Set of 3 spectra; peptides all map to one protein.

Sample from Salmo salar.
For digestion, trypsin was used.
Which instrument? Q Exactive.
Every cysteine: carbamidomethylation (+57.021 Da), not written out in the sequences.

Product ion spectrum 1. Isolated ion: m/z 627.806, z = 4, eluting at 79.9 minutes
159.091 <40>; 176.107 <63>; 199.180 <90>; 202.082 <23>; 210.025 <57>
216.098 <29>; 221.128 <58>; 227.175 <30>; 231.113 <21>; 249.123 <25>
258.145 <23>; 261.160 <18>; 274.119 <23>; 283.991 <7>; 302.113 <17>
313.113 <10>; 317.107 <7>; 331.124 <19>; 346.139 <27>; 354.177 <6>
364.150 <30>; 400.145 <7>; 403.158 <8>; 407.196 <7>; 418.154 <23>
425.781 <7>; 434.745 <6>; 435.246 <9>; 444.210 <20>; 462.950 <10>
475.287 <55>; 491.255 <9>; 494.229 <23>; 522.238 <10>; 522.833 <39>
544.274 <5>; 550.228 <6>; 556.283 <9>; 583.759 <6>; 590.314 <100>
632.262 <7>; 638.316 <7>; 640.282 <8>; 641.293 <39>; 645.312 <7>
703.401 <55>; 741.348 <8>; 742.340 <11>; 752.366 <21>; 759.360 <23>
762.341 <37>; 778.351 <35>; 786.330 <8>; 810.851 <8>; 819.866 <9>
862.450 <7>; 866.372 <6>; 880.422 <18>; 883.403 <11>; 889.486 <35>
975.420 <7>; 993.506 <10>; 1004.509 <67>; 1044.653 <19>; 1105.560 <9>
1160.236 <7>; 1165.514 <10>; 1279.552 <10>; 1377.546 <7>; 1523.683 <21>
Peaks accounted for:
- y3, 407.196
- y4, 494.229
- y5, 641.293
- y6, 778.351
- y9, 1165.514
- y10, 1279.552
- y10²⁺, 640.282
- y12, 1523.683
- y12²⁺, 762.341
- y14²⁺, 883.403
- b2, 227.175
- b13²⁺, 752.366
- y2-H2O, 258.145
- y13-NH3²⁺, 810.851
- a2, 199.180
- internal NSD, 317.107
- internal TNSD, 418.154
Likeliest peptide: ILTNSDVKNPFNCNLHFSMEK (high, 99%)

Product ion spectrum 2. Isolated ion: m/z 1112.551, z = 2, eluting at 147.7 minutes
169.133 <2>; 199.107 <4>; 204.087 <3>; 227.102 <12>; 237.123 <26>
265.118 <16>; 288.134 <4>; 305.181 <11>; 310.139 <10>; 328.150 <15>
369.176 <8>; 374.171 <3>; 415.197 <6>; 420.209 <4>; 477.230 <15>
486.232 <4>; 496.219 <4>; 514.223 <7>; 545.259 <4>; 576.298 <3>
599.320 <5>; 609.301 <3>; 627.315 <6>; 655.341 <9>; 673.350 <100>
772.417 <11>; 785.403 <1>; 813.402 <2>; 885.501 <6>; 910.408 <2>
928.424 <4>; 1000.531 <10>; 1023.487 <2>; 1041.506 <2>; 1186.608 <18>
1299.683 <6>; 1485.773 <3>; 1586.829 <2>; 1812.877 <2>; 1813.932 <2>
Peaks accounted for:
- y3, 305.181
- y4, 420.209
- y5, 477.230
- y6, 576.298
- y7, 673.350
- y8, 772.417
- y9, 885.501
- y10, 1000.531
- y11, 1186.608
- y12, 1299.683
- y13, 1485.773
- y14, 1586.829
- b2, 265.118
- y7-H2O, 655.341
- y14-NH3²⁺, 785.403
- a2, 237.123
- internal PE-CO, 199.107
- internal PE, 227.102
- internal TW, 288.134
- internal PET-H2O, 310.139
- internal PET, 328.150
- internal PVGD, 369.176
- internal FPE, 374.171
- internal IWD, 415.197
- internal PETWI, 627.315
Likeliest peptide: TYFPETWIWDLVPVGDTGK (high, 99%)

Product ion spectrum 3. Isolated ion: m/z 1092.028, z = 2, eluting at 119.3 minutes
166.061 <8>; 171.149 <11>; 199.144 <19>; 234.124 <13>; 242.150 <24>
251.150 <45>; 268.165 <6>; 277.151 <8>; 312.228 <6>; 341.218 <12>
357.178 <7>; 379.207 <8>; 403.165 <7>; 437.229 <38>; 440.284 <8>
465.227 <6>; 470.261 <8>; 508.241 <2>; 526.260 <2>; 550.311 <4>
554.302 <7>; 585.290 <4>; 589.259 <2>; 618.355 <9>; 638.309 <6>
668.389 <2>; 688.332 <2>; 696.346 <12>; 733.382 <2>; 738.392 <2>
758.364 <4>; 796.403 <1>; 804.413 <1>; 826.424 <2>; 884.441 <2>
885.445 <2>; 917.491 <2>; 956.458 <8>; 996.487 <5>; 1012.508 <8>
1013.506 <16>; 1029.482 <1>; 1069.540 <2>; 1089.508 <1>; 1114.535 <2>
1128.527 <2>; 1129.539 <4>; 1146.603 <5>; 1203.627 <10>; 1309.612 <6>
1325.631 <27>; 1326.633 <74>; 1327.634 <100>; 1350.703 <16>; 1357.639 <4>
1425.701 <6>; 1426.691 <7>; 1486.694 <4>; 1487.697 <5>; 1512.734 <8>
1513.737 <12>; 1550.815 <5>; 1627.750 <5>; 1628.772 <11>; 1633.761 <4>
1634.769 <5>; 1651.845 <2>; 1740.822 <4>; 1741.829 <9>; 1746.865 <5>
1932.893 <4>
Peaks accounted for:
- y4, 554.302
- y7, 956.458
- y8, 1069.540
- y11, 1357.639
- y12, 1486.694
- y13, 1633.761
- b2, 251.150
- b3, 437.229
- b4, 550.311
- b6, 826.424
- b9, 1114.535
- y12 M+1, 1487.697
- y13 M+1, 1634.769
Likeliest peptide: LHWLFESSNICELYLMK (fairly high, 90%)
Further peaks fit a co-eluting peptide: SLAPYTTVFGTQLADATATVR [z=2] - y6 618.355, y7 733.382, y11 1146.603, y12 1203.627, y13 1350.703, y15 1550.815

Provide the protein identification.
Alpha-2-macroglobulin (LOC106580937, A0ABM3DLD8).